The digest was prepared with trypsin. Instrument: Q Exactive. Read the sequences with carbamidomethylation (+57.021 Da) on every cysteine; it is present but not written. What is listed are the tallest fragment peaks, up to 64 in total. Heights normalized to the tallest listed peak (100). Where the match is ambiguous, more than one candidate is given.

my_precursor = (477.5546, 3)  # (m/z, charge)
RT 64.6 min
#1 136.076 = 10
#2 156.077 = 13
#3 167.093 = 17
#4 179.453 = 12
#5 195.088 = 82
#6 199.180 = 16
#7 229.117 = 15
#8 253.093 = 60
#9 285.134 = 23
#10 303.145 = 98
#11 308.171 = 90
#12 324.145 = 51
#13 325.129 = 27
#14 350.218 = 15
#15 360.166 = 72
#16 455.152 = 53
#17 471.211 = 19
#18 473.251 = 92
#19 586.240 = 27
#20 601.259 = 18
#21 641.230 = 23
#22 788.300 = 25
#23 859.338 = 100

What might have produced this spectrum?
FWHDSDAVLGHF (99%)

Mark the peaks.
GH-CO internal 167.093; GH internal 195.088; HD internal 253.093; y2-H2O 285.134; y2 303.145; LGH internal 308.171; WH internal 324.145; y3 360.166; HDSD internal 455.152; b3 471.211; y4 473.251; b4 586.240; b6 788.300; b7 859.338

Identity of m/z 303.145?
The peak at m/z 303.145 is the ion y2, which here means the last 2 residues (HF), charge 1+.